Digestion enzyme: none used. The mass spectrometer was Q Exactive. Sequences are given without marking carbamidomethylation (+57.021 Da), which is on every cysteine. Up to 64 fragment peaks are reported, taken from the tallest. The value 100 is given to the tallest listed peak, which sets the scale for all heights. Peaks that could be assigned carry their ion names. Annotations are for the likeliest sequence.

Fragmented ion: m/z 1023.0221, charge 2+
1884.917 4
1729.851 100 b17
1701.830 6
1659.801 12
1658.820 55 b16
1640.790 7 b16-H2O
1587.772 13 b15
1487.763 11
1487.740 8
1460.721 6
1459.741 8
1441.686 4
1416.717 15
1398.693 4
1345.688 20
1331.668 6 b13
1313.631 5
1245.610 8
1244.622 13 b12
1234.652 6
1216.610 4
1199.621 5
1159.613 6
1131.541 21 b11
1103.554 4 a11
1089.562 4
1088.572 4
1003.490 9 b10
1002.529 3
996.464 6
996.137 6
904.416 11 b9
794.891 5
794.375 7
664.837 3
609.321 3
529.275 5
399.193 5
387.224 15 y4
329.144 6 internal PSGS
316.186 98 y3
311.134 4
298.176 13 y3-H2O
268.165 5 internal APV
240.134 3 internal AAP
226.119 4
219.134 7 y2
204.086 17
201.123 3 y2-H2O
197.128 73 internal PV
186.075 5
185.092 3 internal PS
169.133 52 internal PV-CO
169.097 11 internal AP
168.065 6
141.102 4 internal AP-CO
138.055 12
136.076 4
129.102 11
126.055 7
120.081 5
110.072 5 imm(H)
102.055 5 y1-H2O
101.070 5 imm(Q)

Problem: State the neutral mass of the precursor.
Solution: That works out to 2044.030 Da: (m/z − 1.00728) × 2.

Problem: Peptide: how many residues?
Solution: The peptide has 20 residues.

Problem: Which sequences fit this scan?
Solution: {"[+42.0106]-AEPSGSPVHVQLSQQAAPVT": 0.99}

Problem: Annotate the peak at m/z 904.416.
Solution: The signal at m/z 904.416 is annotated b9: the first 9 residues (AEPSGSPVH), charge 1+.

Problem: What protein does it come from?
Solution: STE20/SPS1-related proline-alanine-rich protein kinase (Stk39, Q9Z1W9), residues 2 to 21.